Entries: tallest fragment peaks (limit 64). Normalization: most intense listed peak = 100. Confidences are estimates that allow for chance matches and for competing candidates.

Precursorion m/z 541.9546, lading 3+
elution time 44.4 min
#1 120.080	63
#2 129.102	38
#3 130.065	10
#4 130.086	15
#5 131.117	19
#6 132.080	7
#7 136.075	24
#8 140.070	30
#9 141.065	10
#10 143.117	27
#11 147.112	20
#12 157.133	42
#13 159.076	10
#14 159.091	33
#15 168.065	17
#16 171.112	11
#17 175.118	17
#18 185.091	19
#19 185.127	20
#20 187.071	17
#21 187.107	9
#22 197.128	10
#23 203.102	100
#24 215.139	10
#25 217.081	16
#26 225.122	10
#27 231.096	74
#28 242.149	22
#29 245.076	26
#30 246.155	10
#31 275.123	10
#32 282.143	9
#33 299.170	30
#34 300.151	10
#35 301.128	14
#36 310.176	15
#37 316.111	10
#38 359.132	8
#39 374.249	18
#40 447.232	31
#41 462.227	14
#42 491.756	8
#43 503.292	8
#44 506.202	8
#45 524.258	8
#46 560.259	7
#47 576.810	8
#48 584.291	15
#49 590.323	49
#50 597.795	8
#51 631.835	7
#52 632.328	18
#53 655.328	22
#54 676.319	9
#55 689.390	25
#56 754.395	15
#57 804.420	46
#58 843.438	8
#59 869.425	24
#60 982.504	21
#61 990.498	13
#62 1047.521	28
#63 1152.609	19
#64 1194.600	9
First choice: TELQGLLDVAHHYK
Confidence: 99%
Mods: none | Chemical formula: C73H114N20O22 | Explained intensity: 39% | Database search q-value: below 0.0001 | Protein match: ornithine carbamoyltransferase (PHATRDRAFT_30514, B7GBF1) | Protein positions: 53-66 | Species: Phaeodactylum tricornutum | Observed mass: 1622.842 Da | Order taken from the database: T1-E2, L3-Q4, G5-L6
Peak annotations: 129.102 y1-H2O; 130.086 y1-NH3; 136.075 imm Y; 147.112 y1; 203.102 a2; 231.096 b2; 299.170 LQG internal; 310.176 y2; 447.232 y3; 491.756 y8^2; 576.810 y10^2; 584.291 y4; 631.835 y11-H2O^2; 632.328 y11-NH3^2; 655.328 y5; 754.395 y6; 869.425 y7; 982.504 y8; 1152.609 y10
Probably co-isolated: LADEFGWDVSEARK, charge 3, m/z 541.60; its peaks: 185.127 b2; 300.151 b3; 374.249 y3; 503.292 y4; 590.323 y5; 689.390 y6; 804.420 y7; 990.498 y8; 1047.521 y9

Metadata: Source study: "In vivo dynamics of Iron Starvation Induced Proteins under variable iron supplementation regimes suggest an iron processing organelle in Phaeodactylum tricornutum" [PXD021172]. The sample material stems from Phaeodactylum tricornutum. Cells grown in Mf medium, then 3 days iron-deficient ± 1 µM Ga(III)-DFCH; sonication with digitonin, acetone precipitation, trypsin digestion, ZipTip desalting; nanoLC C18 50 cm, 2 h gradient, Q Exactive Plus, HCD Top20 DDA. Digestion enzyme: trypsin. The mass spectrometer was Q Exactive Plus.